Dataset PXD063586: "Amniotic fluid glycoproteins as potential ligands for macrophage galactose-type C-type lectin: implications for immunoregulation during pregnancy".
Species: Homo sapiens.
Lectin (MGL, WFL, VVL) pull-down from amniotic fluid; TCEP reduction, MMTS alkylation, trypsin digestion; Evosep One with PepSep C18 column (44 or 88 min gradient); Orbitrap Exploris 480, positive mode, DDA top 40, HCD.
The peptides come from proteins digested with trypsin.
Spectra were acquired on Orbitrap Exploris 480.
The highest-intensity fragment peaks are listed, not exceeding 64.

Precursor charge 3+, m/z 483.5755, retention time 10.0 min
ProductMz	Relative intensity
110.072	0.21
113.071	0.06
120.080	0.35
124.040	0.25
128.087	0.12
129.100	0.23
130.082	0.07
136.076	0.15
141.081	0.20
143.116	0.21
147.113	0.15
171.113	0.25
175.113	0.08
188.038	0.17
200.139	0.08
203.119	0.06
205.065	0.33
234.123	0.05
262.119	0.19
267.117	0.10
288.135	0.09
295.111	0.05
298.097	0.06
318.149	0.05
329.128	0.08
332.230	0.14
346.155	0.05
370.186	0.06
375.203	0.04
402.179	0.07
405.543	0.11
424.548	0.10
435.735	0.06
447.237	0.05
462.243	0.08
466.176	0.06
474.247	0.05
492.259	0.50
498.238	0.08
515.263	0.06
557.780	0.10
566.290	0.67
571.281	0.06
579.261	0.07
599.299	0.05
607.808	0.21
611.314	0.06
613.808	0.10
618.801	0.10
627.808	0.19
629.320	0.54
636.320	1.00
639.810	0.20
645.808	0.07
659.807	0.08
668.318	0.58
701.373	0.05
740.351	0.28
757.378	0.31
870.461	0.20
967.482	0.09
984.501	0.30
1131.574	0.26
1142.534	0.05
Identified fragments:
636.320 → y10-CH4SO^2
566.290 → y8^2
668.318 → y10^2
629.320 → y4
492.259 → y3
120.080 → imm. F
205.065 → internal-GM[+15.9949]
757.378 → y5
984.501 → y7
740.351 → y5-NH3
1131.574 → y8
171.113 → b2
143.116 → a2
607.808 → y9-CH4SO^2
110.072 → imm. H
639.810 → y9^2
870.461 → y6
262.119 → internal-FN
147.113 → y1
332.230 → y2
557.780 → y8-NH3^2
267.117 → internal-M[+15.9949]F-CO
967.482 → y7-NH3
659.807 → y10-NH3^2
462.243 → p-CH4SO^3
579.261 → b5
466.176 → internal-GM[+15.9949]FN
298.097 → internal-HC[+57.0215]
515.263 → b5-CH4SO
435.735 → y6^2
346.155 → internal-C[+57.0215]K[+57.0215]
234.123 → internal-FN-CO
318.149 → b3
474.247 → y3-H2O
295.111 → internal-M[+15.9949]F
375.203 → internal-FNI
Putative peptide: LGM[+15.9949]FNIQHC[+57.0215]K[+57.0215]K, probable, 90%
Chemical formula: C62H101N19O17S2
Error: -1.2 ppm
Intensity explained: 74%
Cleavages seen: 10 of 10
Measured neutral mass: 1447.705 Da